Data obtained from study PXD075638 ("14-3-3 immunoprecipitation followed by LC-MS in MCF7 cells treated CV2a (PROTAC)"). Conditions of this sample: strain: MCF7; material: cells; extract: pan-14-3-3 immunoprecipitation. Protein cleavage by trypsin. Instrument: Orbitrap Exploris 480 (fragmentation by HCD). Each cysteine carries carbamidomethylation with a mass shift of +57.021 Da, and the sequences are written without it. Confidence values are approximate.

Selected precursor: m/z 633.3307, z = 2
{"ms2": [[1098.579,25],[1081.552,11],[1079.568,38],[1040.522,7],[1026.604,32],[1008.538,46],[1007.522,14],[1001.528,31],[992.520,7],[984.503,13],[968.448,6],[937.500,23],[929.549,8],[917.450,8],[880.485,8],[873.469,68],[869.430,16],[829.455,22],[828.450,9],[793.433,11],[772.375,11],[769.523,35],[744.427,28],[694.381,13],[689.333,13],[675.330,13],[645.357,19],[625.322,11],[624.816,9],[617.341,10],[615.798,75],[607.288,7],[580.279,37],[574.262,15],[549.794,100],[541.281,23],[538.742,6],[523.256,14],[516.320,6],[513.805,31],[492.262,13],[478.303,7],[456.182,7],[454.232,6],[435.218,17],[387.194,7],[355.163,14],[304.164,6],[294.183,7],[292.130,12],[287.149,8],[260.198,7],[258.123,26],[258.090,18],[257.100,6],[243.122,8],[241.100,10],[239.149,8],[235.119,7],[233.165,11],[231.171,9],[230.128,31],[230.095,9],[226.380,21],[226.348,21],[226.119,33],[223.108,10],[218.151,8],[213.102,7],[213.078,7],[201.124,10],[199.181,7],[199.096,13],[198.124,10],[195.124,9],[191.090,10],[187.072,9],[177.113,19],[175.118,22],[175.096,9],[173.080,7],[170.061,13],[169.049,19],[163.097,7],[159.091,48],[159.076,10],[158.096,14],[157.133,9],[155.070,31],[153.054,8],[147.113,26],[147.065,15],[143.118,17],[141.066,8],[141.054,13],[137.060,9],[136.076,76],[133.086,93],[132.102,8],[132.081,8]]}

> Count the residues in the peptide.
12 residues in total.

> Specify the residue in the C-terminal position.
Lysine, written K.

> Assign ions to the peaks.
159.09 -> imm(W), 1008.54 -> y10, 1079.57 -> y11, 230.13 -> a2, 147.11 -> y1, 258.12 -> b2, 937.50 -> y9, 694.38 -> y6, 793.43 -> y7, 625.32 -> precursor-17(2+) M+1, 624.82 -> precursor-17(2+), 880.49 -> y8, 478.30 -> y4, 294.18 -> y2

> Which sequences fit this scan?
WAAGSVTDLAFK, 0.99